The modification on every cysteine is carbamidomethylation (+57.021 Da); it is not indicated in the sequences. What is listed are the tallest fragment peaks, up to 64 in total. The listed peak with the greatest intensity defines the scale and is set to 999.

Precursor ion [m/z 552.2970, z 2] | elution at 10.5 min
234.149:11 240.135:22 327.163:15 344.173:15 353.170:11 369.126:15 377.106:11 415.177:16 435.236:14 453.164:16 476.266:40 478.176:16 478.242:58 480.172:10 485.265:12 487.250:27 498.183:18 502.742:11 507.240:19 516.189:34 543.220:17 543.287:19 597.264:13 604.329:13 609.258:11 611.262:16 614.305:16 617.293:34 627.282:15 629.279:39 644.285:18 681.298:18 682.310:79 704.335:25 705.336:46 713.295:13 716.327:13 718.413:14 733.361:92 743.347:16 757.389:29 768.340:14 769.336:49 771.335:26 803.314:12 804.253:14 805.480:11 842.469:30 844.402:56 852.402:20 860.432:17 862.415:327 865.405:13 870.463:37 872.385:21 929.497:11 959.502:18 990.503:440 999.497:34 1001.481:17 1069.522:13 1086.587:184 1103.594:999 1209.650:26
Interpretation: IKEEQEISK - 0.99
Modifications: none
Chemical formula: C47H82N12O18
Precursor mass error: -6.8 ppm
Explained intensity: 63%
Taxon: Flavobacterium johnsoniae
Fragment matches:
234.149,y2
476.266,y4
604.329,y5
733.361,y6
862.415,y7
990.503,y8
870.463,b7
844.402,y7-H2O
487.250,y8-NH3++
543.287,precursor-H2O++
1103.594,precursor
516.189,EEQE internal

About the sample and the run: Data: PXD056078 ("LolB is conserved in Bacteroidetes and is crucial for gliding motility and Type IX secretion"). The sample analysed here came from Flavobacterium johnsoniae. enzyme=trypsin. Spectrometer: timsTOF Pro.